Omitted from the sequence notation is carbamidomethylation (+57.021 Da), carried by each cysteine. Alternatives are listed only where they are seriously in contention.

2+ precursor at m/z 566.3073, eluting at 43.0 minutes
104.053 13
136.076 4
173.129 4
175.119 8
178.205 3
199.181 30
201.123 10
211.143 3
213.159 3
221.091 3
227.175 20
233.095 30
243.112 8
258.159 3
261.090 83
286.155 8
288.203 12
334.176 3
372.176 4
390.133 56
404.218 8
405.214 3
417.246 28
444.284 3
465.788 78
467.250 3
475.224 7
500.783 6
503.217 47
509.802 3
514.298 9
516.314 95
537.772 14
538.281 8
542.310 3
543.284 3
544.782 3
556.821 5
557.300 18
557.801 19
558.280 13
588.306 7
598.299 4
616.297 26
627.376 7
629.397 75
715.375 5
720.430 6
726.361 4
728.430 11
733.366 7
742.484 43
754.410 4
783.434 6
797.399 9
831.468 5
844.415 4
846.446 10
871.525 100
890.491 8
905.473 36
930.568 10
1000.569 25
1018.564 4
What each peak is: y1 at 175.119; y2 at 288.203; y3 at 417.246; y4 at 516.314; y5 at 629.397; y6 at 742.484; y7 at 871.525; y8 at 1000.569; y8(2+) at 500.783; b2 at 261.090; b3 at 390.133; b4 at 503.217; b5 at 616.297; b6 at 715.375; b7 at 844.415; a2 at 233.095; a4 at 475.224; a5 at 588.306; precursor-H2O(2+) at 557.300; int. LI-CO at 199.181; int. IV at 213.159; int. LI at 227.175; int. EEL at 372.176; immonium M at 104.053; precursor-H2O(2+)+i at 557.801
Sequence: MEELIVELR
Chance of being right: 0.99
Calculated monoisotopic mass: 1130.6005 Da
Bonds covered: 8 of 8
Precursor neutral mass: 1130.600 Da
Order not shown by the fragments: none

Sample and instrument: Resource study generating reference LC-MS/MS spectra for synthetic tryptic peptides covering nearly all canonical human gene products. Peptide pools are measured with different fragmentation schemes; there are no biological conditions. Conditions of this sample: run type: standard. The fragments were produced by HCD. These are synthetic peptides, not a digest.